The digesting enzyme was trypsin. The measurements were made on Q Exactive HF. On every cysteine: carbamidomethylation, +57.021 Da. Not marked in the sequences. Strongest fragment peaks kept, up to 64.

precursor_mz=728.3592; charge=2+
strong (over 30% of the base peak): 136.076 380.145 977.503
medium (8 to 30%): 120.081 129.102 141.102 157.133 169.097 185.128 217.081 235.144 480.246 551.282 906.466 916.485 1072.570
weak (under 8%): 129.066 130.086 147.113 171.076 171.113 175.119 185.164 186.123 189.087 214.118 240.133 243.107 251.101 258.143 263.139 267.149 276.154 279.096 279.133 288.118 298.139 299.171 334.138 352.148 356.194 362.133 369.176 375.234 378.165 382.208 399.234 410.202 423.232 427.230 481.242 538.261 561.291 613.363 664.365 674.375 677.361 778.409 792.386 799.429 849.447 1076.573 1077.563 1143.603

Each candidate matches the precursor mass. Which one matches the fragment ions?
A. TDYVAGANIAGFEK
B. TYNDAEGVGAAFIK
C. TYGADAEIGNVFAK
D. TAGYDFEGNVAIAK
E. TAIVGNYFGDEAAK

Option A: TDYVAGANIAGFEK.

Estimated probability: 99%
Identified fragments: 120.081 Imm-F, 129.066 internal AG, 129.102 y1-H2O, 130.086 y1-NH3, 136.076 Imm-Y, 147.113 y1, 157.133 internal IA-CO, 171.113 internal VA, 185.128 internal IA, 189.087 a2, 217.081 b2, 235.144 internal YV-CO, 243.107 internal GAN, 251.101 internal DY-CO, 258.143 y2-H2O, 263.139 internal YV, 276.154 y2, 279.096 internal DY, 299.171 internal ANI, 334.138 internal GFE, 352.148 a3, 356.194 internal GANI, 362.133 b3-H2O, 378.165 internal DYV, 380.145 b3, 480.246 y4, 481.242 y4 iso1, 551.282 y5, 664.365 y6, 778.409 y7, 849.447 y8, 906.466 y9, 977.503 y10, 1076.573 y11, 1077.563 y11 iso1